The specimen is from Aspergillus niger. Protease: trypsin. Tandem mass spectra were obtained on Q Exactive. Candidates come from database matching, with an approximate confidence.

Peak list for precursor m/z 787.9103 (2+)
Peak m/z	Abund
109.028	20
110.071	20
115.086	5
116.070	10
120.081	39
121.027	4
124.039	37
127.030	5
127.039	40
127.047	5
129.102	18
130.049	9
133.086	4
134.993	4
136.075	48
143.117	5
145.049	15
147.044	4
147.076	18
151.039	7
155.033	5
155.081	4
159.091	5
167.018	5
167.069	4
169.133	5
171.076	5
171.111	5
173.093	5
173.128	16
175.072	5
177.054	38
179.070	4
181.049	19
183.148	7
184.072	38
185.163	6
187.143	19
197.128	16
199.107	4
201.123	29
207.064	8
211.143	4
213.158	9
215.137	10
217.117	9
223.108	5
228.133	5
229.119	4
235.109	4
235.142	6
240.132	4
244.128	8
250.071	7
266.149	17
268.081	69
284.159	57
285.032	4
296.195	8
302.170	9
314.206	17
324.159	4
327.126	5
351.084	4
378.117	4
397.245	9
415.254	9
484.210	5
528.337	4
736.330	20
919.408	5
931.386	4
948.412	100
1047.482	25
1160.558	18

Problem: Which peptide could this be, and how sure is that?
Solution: LTSLLVPDRDGNFQ
Conf.: firm
Other candidates: -

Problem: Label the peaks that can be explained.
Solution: 147.076 = y1 +Q | 736.330 = y6 | 948.412 = y8 +PD | 1047.482 = y9 +V | 1160.558 = y10 +L | 215.137 = b2 +LT | 302.170 = b3 +S | 415.254 = b4 +L | 528.337 = b5 +L | 130.049 = y1-NH3 | 931.386 = y8-NH3 | 197.128 = b2-H2O | 284.159 = b3-H2O | 397.245 = b4-H2O | 187.143 = a2 | 296.195 = int. SLL-H2O | 314.206 = int. SLL | 484.210 = int. PDRD | 120.081 = immonium F

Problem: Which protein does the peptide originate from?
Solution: Beta-lactamase domain family protein (An02g09090, A0A254TRA3), residues 51 to 64; number of other genes with the same peptide: 1.

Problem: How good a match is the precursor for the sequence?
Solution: m/z (calc) = 787.9123; error = -2.5 ppm.

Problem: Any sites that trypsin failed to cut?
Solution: 1; cleavage was missed after R9.